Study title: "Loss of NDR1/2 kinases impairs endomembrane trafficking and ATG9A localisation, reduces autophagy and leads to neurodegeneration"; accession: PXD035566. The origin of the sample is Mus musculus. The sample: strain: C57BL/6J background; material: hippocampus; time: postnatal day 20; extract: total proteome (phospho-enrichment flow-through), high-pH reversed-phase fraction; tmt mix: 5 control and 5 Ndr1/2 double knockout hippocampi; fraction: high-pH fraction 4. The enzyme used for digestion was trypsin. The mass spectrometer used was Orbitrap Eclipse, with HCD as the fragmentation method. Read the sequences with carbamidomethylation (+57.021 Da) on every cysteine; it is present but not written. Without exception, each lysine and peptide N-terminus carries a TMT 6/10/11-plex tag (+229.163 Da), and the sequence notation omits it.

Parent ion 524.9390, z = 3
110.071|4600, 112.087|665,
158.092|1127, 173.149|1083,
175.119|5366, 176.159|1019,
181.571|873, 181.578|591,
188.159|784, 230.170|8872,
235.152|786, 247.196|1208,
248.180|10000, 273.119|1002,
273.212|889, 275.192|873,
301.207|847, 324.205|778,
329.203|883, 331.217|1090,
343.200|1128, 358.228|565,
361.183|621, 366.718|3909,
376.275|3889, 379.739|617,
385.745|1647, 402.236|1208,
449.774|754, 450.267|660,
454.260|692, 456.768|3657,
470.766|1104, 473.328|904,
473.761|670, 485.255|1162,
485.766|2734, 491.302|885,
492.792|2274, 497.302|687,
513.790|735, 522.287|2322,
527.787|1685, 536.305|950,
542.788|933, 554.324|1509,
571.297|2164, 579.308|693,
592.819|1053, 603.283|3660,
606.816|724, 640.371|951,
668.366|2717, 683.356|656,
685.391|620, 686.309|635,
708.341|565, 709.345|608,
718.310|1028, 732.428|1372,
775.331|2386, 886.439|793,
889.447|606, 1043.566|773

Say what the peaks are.
y1 (175.12), y3 (361.18), y7 (603.28), y8 (718.31), y9 (775.33), b1 (301.21), b5 (685.39), b5²⁺ (343.20), b8²⁺ (485.77), b10²⁺ (542.79), b11²⁺ (571.30), b12²⁺ (606.82), y1-NH3 (158.09), y2-NH3 (273.12), b3-NH3 (497.30), b4-NH3 (554.32), b5-NH3 (668.37), a1 (273.21), imm. R-NH3 (112.09), cleaved tag (230.17)

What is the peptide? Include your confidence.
{"ARGGNIGDGGGAADR": "very high, 98%"}

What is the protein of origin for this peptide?
Transitional endoplasmic reticulum ATPase (Vcp, Q01853), residues 585 to 599.

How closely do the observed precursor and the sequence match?
The expected m/z is 524.9395, making the error -1.0 ppm.

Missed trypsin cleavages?
Yes, 1: after R2.